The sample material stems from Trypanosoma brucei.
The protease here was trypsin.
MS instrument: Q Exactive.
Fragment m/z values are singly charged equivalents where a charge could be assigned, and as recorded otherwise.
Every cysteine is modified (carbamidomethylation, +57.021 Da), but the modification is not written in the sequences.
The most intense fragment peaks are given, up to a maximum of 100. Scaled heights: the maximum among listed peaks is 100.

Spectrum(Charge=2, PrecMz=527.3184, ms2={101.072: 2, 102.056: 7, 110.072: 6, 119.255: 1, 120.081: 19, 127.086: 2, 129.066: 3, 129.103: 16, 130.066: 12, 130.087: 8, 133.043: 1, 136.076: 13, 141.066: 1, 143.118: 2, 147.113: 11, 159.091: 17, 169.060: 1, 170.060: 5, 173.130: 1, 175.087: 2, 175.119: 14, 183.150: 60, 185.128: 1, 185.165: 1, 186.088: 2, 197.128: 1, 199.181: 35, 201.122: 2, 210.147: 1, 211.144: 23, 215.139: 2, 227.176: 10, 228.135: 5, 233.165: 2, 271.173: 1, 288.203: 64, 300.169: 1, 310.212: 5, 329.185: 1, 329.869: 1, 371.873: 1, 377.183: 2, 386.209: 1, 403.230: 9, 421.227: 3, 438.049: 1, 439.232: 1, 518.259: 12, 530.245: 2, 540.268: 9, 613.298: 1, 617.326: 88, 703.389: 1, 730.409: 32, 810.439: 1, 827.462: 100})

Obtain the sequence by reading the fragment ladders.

For the precursor at m/z 527.3184 in charge state 2+, the neutral mass is 1052.622 Da.

Starting from water plus a proton (19.018), the y series reads from the C-terminus:
y1 175.119: +156.101 = R
y2 288.203: +113.084 = L/I
y3 403.230: +115.027 = D
y4 518.259: +115.029 = D
y5 617.326: +99.067 = V
y6 730.409: +113.083 = L/I
y7 827.462: +97.053 = P
From the last y ion up to MH+: 226.17 = possibly L/I + L/I

These singly charged ions give only part of the sequence: <gap 226.17>PLVDDLR. Read L as L or I.

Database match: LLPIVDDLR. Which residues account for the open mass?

LL weighs 226.168, for the gap of 226.17.
Peptide mass: 1052.623 Da (calculated).

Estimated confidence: 99%
Identified fragments: 175.119 -> y1, 183.150 -> int(LP-CO), 199.181 -> a2, 211.144 -> int(LP), 227.176 -> b2, 271.173 -> y2-NH3, 288.203 -> y2, 310.212 -> int(PIV), 403.230 -> y3, 518.259 -> y4, 540.268 -> int(PIVDD), 617.326 -> y5, 730.409 -> y6, 810.439 -> y7-NH3, 827.462 -> y7